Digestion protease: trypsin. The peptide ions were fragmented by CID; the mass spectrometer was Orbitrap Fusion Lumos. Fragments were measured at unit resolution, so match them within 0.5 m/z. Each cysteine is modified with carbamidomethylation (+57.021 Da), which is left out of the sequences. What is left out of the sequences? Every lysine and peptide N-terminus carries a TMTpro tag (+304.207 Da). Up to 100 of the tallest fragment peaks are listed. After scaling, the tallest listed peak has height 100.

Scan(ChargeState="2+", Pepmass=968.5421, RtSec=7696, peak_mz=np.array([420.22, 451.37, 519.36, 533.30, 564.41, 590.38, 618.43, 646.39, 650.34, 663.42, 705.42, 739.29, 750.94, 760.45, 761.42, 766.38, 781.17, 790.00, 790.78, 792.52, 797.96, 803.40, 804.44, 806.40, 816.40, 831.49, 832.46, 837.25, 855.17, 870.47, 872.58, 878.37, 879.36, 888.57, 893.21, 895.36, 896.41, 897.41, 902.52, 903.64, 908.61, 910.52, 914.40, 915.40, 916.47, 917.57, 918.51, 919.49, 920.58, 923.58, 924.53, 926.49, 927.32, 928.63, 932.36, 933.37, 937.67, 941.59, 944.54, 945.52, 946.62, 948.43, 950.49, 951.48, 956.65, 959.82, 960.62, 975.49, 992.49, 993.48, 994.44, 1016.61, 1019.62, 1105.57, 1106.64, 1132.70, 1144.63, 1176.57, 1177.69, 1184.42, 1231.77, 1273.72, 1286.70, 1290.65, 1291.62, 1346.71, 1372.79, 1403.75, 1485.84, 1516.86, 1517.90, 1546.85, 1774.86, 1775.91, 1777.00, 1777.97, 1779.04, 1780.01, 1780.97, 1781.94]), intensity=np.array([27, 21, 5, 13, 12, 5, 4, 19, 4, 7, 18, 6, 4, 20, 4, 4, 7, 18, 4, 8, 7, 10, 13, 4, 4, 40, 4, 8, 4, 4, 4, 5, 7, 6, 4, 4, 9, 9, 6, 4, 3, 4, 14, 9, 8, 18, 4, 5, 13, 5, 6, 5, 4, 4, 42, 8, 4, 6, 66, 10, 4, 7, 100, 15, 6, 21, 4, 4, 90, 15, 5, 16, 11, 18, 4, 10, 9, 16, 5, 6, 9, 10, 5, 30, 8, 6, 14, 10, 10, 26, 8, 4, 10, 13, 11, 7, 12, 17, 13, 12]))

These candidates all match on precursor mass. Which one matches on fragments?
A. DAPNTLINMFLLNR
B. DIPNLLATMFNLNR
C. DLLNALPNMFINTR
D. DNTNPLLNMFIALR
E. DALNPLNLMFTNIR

The answer is DLLNALPNMFINTR, option C.

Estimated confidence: 99%
Peak annotations: 420.22 = b1, 533.30 = b2, 618.43 = a3, 646.39 = b3, 650.34 = y5, 760.45 = b4, 761.42 = b4 iso1, 803.40 = a5, 831.49 = b5, 832.46 = b5 iso1, 878.37 = y7-NH3, 895.36 = y7, 926.49 = b6-H2O, 944.54 = b6, 945.52 = b6 iso1, 959.82 = precursor-H2O^2, 975.49 = y8-NH3, 992.49 = y8, 993.48 = y8 iso1, 1105.57 = y9, 1106.64 = y9 iso1, 1176.57 = y10, 1177.69 = y10 iso1, 1273.72 = y11-NH3, 1286.70 = b9, 1290.65 = y11, 1291.62 = y11 iso1, 1403.75 = y12, 1516.86 = y13, 1517.90 = y13 iso1, 1546.85 = b11